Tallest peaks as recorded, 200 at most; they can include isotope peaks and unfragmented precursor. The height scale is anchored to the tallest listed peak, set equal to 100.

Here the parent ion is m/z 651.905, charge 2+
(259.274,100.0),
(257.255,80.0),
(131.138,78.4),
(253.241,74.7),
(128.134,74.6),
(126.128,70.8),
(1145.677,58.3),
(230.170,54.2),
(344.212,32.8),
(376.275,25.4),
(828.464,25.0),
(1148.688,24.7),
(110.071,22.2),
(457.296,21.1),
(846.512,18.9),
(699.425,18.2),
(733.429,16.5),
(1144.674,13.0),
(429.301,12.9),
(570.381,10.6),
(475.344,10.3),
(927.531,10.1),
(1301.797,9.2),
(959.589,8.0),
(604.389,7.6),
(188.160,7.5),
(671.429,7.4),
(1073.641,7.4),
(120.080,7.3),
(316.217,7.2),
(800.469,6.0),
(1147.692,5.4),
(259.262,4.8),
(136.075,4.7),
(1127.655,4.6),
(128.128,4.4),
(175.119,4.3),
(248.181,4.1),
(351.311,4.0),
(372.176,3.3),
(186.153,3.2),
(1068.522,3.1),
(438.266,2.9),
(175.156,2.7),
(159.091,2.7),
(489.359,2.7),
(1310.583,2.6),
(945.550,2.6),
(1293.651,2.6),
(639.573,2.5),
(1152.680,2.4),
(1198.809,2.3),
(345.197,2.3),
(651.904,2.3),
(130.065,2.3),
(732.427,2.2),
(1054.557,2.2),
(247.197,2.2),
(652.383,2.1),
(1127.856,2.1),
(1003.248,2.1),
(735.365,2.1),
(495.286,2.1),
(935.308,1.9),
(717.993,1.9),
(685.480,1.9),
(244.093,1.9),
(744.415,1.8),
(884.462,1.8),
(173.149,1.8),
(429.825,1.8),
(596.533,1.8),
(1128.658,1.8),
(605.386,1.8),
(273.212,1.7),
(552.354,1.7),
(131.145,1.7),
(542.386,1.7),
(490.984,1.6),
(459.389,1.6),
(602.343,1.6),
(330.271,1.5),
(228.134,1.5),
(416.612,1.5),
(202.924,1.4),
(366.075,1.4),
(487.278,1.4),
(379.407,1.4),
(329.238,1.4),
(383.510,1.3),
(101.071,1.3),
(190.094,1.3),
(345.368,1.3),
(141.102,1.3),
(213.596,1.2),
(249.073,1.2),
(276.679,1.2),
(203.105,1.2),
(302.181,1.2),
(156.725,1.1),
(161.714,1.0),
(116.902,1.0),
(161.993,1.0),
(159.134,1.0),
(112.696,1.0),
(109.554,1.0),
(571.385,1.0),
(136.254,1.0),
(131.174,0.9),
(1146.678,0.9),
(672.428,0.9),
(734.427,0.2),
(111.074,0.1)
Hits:
1) [TMT6plex]-NLLEEVK[TMT6plex] (confident, 98%)
Modified residues: a TMT 6/10/11-plex tag on the N-terminus and a TMT 6/10/11-plex tag on K7; Elemental formula: C53[13C]8H105N11[15N]2O17; Theoretical neutral mass: 1301.7960 Da; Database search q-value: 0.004; Neutral mass: 1301.795 Da; Stretches of unproven order: none
Fragment assignments: 126.13 tag reporter, 128.13 tag reporter, 128.13 tag reporter, 131.14 tag reporter, 131.15 tag reporter, 230.17 cleaved tag, 316.22 a1, 344.21 b1, 372.18 internal-LEE, 376.28 y1, 429.30 a2, 457.30 b2, 475.34 y2, 542.39 a3, 570.38 b3, 571.39 b3 13C, 604.39 y3, 651.90 parent^2+, 671.43 a4, 672.43 a4 13C, 699.43 b4, 733.43 y4, 734.43 y4 13C, 800.47 a5, 828.46 b5, 846.51 y5, 927.53 b6, 959.59 y6

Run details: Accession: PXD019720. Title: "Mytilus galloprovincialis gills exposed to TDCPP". Sample source (organism): Mytilus galloprovincialis. Experimental condition: run type: fraction series; material: gills; mixed conditions: control, solvent control (acetone) and TDCPP 10 µg/L at 7 and 28 days; extract: high pH reversed-phase peptide fraction; fraction: fraction 4. The enzyme used for digestion was trypsin. Spectrometer: LTQ Orbitrap Elite.